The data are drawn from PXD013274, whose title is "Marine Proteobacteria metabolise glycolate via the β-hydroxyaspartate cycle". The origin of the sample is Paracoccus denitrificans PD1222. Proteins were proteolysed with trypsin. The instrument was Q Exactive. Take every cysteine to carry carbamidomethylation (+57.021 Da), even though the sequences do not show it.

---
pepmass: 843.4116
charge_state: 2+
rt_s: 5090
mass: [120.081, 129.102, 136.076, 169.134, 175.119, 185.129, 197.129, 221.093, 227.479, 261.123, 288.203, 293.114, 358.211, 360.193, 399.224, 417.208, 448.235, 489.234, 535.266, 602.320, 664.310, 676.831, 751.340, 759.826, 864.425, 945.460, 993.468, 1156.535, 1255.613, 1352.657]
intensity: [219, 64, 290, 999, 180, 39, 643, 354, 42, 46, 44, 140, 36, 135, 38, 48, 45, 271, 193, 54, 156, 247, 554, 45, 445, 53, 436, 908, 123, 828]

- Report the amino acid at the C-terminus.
  Arginine, R.

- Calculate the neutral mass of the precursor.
  1684.809 Da, calculated as (m/z − 1.00728) × 2.

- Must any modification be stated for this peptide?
  No.

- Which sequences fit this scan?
  YGIPVYELSESCIR
Probability correct: 0.99

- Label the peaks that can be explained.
    175.119 y1
  288.203 y2
  448.235 y3
  535.266 y4
  664.310 y5
  751.340 y6
  864.425 y7
  993.468 y8
  1156.535 y9
  1352.657 y11
  676.831 y11(2+)
  221.093 b2
  169.134 internal-PV-CO
  197.129 internal-PV
  293.114 internal-YE
  360.193 internal-PVY
  489.234 internal-PVYE
  602.320 internal-PVYEL
  136.076 Y immonium

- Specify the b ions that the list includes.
  b2.

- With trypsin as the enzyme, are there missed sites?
  There are none.

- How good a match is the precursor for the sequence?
  Calculated m/z: 843.4138; error: -2.6 ppm.

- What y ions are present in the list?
  y1, y2, y3, y4, y5, y6, y7, y8, y9 and y11.